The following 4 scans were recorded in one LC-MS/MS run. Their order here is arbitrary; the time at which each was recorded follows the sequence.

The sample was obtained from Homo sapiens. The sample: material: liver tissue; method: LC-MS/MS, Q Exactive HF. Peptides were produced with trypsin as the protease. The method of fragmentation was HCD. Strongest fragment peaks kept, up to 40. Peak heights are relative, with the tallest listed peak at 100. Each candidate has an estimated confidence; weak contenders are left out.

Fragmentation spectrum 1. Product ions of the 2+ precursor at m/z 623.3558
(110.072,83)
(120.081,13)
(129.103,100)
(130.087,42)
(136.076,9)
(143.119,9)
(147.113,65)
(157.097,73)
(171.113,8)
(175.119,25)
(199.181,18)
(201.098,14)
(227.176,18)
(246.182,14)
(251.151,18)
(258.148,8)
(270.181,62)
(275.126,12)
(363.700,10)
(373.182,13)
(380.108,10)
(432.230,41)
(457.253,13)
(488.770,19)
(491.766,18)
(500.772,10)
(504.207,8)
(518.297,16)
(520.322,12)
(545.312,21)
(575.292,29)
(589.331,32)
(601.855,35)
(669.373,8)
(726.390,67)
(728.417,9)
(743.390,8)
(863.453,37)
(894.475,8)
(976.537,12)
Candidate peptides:
1. (carb)-ILLHHAANSVK (99%)
Fragment annotation: y_1 = 147.113 | y_2 = 246.182 | y_5 = 518.297 | y_6 = 589.331 | y_7 = 726.390 | y_7++ = 363.700 | y_8 = 863.453 | y_8++ = 432.230 | y_9 = 976.537 | y_9++ = 488.770 | y_10++ = 545.312 | b_1 = 157.097 | b_2 = 270.181 | b_4 = 520.322 | b_6 = 728.417 | b_8++ = 457.253 | b_9++ = 500.772 | y_1-NH3 = 130.087 | b_9-H2O++ = 491.766 | a_1 = 129.103 | int. LL-CO = 199.181 | int. LL = 227.176 | int. LH = 251.151 | int. HH = 275.126 | imm. H = 110.072
Recorded at 42.5 min

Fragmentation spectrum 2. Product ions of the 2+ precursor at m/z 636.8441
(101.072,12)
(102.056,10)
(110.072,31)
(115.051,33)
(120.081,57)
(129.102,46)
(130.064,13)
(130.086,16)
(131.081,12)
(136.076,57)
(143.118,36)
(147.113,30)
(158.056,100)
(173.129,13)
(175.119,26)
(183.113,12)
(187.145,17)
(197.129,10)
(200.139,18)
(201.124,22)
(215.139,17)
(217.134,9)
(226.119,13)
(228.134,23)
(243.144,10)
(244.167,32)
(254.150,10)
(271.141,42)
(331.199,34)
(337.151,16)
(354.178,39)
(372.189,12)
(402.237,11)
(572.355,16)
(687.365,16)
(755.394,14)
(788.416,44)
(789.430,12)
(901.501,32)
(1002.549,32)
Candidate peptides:
1. (carb)-NLTLTDLQSPK (99%)
Fragment annotation: y_1 = 147.113 | y_2 = 244.167 | y_3 = 331.199 | y_6 = 687.365 | y_7 = 788.416 | y_8 = 901.501 | y_9 = 1002.549 | b_1 = 158.056 | b_2 = 271.141 | b_3 = 372.189 | y_1-H2O = 129.102 | y_1-NH3 = 130.086 | b_3-H2O = 354.178 | a_2 = 243.144 | int. LT-CO = 187.145 | int. LT-H2O = 197.129 | int. LT = 215.139 | imm. Q = 101.072
Recorded at 60.0 min

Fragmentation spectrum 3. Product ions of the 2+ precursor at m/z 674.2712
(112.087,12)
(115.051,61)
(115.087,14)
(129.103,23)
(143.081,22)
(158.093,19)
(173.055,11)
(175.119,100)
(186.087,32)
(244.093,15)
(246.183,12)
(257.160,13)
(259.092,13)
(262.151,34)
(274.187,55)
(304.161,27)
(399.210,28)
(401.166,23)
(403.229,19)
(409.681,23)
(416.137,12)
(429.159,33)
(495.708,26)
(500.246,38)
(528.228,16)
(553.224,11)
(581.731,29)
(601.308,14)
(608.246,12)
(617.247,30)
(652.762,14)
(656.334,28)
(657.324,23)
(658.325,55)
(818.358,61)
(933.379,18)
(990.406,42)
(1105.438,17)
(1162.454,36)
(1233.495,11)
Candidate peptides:
1. (carb)-AAGDGDC(cam)GTTHSR (99%)
Fragment annotation: y_1 = 175.119 | y_2 = 262.151 | y_3 = 399.210 | y_5 = 601.308 | y_6 = 658.325 | y_7 = 818.358 | y_7++ = 409.681 | y_8 = 933.379 | y_9 = 990.406 | y_9++ = 495.708 | y_10 = 1105.438 | y_10++ = 553.224 | y_11 = 1162.454 | y_11++ = 581.731 | y_12 = 1233.495 | y_12++ = 617.247 | b_1 = 115.051 | b_2 = 186.087 | y_7-NH3++ = 401.166 | y_12-H2O++ = 608.246 | a_2 = 158.093 | int. GD = 173.055 | int. AGD = 244.093 | imm. R-NH3 = 112.087
Recorded at 12.9 min

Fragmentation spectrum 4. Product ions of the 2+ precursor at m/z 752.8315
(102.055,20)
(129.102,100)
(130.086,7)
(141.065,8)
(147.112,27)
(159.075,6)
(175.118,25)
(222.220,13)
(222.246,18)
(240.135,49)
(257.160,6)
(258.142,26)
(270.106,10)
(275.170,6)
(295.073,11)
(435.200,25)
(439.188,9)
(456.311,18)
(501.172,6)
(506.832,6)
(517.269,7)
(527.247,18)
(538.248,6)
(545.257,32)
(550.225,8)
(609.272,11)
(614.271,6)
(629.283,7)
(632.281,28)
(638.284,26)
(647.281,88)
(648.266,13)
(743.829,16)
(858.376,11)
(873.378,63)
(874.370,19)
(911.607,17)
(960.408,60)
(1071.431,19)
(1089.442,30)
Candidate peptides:
1. GTEKESPEPDC(cam)QK (99%)
Fragment annotation: y_1 = 147.112 | y_2 = 275.170 | y_3 = 435.200 | y_4 = 550.225 | y_5 = 647.281 | y_7 = 873.378 | y_8 = 960.408 | y_9 = 1089.442 | y_10++ = 609.272 | b_2 = 159.075 | b_5 = 545.257 | b_6 = 632.281 | b_8 = 858.376 | y_1-H2O = 129.102 | y_1-NH3 = 130.086 | y_2-H2O = 257.160 | y_2-NH3 = 258.142 | y_5-H2O = 629.283 | y_9-H2O = 1071.431 | b_2-H2O = 141.065 | b_3-H2O = 270.106 | b_5-H2O = 527.247 | b_6-H2O = 614.271 | precursor-H2O++ = 743.829 | int. PDC(cam)Q = 501.172 | imm. E = 102.055
Recorded at 13.0 min